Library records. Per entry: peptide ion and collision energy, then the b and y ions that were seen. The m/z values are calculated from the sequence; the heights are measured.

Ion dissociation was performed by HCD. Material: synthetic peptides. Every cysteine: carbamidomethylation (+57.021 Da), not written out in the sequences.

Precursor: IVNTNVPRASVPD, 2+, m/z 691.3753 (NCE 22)
* 213.160 (7) (b2)
* 231.098 (100) (y2)
* 327.203 (4) (b3)
* 330.166 (3) (y3)
* 417.198 (1) (y4)
* 428.250 (3) (b4)
* 447.761 (1) (b8++)
* 477.754 (1) (y9++)
* 483.280 (1) (b9++)
* 488.235 (1) (y5)
* 526.796 (5) (b10++)
* 528.278 (1) (y10++)
* 542.293 (4) (b5)
* 576.330 (5) (b11++)
* 585.299 (5) (y11++)
* 624.857 (2) (b12++)
* 634.833 (1) (y12++)
* 641.362 (9) (b6)
* 644.336 (1) (y6)
* 738.414 (1) (b7)
* 741.389 (22) (y7)
* 840.457 (5) (y8)
* 894.516 (1) (b8)
* 954.500 (4) (y9)
* 965.553 (1) (b9)
* 1052.585 (3) (b10)
* 1055.548 (3) (y10)
* 1151.653 (42) (b11)
* 1169.591 (6) (y11)
* 1268.659 (1) (y12)

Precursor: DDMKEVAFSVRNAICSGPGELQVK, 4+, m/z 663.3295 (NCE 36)
* 147.113 (43) (y1)
* 231.061 (8) (b2)
* 244.166 (8) (y4++)
* 246.181 (14) (y2)
* 359.657 (1) (b6++)
* 362.102 (5) (b3)
* 374.240 (9) (y3)
* 385.724 (100) (y7++)
* 395.176 (3) (b7++)
* 414.235 (17) (y8++)
* 464.891 (2) (b12+++)
* 468.710 (1) (b8++)
* 487.324 (18) (y4)
* 488.570 (6) (b13+++)
* 490.197 (3) (b4)
* 510.268 (1) (y14+++)
* 526.264 (4) (b14+++)
* 537.766 (4) (y10++)
* 543.291 (2) (y15+++)
* 616.366 (8) (y5)
* 619.239 (12) (b5)
* 639.811 (4) (b11++)
* 673.388 (33) (y6)
* 696.832 (17) (b12++)
* 732.351 (56) (b13++)
* 763.739 (2) (y21+++)
* 770.441 (47) (y7)
* 788.893 (15) (b14++)
* 814.433 (3) (y15++)
* 827.462 (14) (y8)
* 857.949 (4) (y16++)
* 868.908 (3) (b15++)
* 914.494 (16) (y9)
* 931.483 (2) (y17++)
* 936.413 (2) (b8)
* 1074.525 (5) (y10)

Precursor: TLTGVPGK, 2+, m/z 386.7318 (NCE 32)
* 147.113 (8) (y1)
* 204.134 (11) (y2)
* 215.139 (10) (b2)
* 301.187 (100) (y3)
* 316.187 (1) (b3)
* 373.208 (1) (b4)
* 400.255 (3) (y4)
* 457.277 (4) (y5)
* 558.325 (17) (y6)
* 671.409 (1) (y7)

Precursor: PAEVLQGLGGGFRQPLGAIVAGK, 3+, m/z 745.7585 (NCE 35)
* 147.113 (21) (y1)
* 169.097 (58) (b2)
* 204.134 (40) (y2)
* 244.166 (4) (y5++)
* 275.171 (47) (y3)
* 298.140 (100) (b3)
* 374.240 (28) (y4)
* 397.208 (51) (b4)
* 487.324 (5) (y5)
* 510.292 (11) (b5)
* 615.382 (3) (y7)
* 638.351 (5) (b6)
* 695.372 (4) (b7)
* 705.878 (3) (b14++)
* 714.410 (15) (y15++)
* 770.952 (6) (y16++)
* 799.462 (29) (y17++)
* 839.457 (4) (b17++)
* 863.492 (24) (y18++)
* 874.976 (5) (b18++)
* 920.034 (27) (y19++)
* 969.568 (8) (y20++)
* 1034.089 (9) (y21++)
* 1069.608 (7) (y22++)
* 1370.790 (2) (y14)
* 1427.812 (4) (y15)
* 1597.917 (3) (y17)

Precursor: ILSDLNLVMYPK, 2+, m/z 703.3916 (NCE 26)
* 147.113 (2) (y1)
* 227.175 (41) (b2)
* 244.166 (20) (y2)
* 314.207 (4) (b3)
* 407.229 (13) (y3)
* 429.234 (8) (b4)
* 489.278 (1) (y8++)
* 538.269 (11) (y4)
* 542.318 (2) (b5)
* 590.308 (2) (y10++)
* 637.338 (10) (y5)
* 646.850 (5) (y11++)
* 656.361 (2) (b6)
* 750.422 (7) (y6)
* 769.445 (2) (b7)
* 864.465 (17) (y7)
* 868.514 (2) (b8)
* 977.549 (8) (y8)
* 999.554 (2) (b9)
* 1092.576 (10) (y9)
* 1162.618 (3) (b10)
* 1179.608 (100) (y10)
* 1292.692 (10) (y11)

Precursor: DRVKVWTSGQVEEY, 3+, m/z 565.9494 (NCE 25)
* 182.081 (100) (y1)
* 272.135 (2) (b2)
* 311.124 (12) (y2)
* 371.204 (3) (b3)
* 499.299 (4) (b4)
* 515.277 (2) (b9++)
* 579.307 (42) (b10++)
* 598.367 (3) (b5)
* 628.841 (58) (b11++)
* 693.362 (92) (b12++)
* 757.884 (95) (b13++)

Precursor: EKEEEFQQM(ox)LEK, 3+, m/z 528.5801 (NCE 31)
* 147.113 (75) (y1)
* 258.145 (34) (b2)
* 276.155 (31) (y2)
* 332.670 (4) (y5++)
* 387.187 (12) (b3)
* 389.239 (31) (y3)
* 460.703 (6) (b7++)
* 470.234 (17) (y7++)
* 516.230 (16) (b4)
* 536.275 (53) (y4)
* 599.276 (7) (y9++)
* 645.273 (46) (b5)
* 664.333 (100) (y5)
* 727.845 (4) (y11++)
* 792.392 (46) (y6)
* 939.460 (10) (y7)